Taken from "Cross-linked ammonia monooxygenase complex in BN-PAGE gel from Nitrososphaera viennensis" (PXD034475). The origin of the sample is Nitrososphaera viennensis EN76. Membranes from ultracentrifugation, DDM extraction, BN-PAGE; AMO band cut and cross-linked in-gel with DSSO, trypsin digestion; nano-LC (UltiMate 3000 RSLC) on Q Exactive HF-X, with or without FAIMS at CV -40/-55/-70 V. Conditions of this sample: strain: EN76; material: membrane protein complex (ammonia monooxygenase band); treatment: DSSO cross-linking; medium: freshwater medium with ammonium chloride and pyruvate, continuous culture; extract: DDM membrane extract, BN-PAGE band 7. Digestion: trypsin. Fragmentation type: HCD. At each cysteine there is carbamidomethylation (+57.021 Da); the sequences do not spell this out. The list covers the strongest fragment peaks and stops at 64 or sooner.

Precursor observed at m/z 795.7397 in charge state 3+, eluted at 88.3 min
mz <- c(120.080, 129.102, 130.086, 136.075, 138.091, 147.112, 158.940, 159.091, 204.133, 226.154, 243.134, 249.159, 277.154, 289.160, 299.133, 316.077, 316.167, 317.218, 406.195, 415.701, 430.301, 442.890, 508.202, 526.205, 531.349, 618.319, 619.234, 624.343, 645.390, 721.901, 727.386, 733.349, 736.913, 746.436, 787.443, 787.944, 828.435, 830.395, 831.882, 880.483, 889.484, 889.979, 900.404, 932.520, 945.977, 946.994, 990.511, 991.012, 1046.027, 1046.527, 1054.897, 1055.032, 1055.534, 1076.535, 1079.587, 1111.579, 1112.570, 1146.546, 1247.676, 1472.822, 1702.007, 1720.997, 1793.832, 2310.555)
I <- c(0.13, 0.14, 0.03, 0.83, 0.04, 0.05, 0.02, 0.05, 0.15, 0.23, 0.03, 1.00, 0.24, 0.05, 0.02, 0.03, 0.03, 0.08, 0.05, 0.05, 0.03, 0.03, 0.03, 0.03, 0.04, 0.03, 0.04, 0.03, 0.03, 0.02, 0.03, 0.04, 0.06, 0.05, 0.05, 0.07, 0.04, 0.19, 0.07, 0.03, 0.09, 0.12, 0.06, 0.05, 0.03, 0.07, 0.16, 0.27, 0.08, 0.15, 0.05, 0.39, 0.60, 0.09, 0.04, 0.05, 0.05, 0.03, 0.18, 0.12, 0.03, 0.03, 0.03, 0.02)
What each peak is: y1 = 147.112; y2 = 204.133; y3 = 317.218; y4 = 430.301; y5 = 531.349; y6 = 645.390; y7 = 746.436; y8 = 932.520; y9 = 1079.587; y11 = 1247.676; y11(2+) = 624.343; y13 = 1472.822; y13(2+) = 736.913; y14(2+) = 787.443; y16(2+) = 889.484; y17(2+) = 946.994; y18(2+) = 990.511; y19(2+) = 1055.032; y20(2+) = 1111.579; b2 = 277.154; b3 = 406.195; y1-H2O = 129.102; y1-NH3 = 130.086; y16-H2O(2+) = 880.483; y19-H2O(2+) = 1046.027; y19-NH3(2+) = 1046.527; a2 = 249.159; int PK = 226.154; int IE = 243.134; int PAF = 316.167; int PKPAFW = 727.386; imm F = 120.080; imm Y = 136.075; imm W = 159.091; y14(2+)+i = 787.944; y16(2+)+i = 889.979; y18(2+)+i = 991.012; y19(2+)+i = 1055.534
Best match: YIESDGFTPKPAFWTNTLLGK (confidence 0.99)
Theoretical neutral mass: 2384.2052 Da; Intensity explained: 83%; Bond coverage: 17 of 20; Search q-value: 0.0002; Protein's organism: Nitrososphaera viennensis; Residues the ladder does not order: G6-F7, P9-K10, P11-A12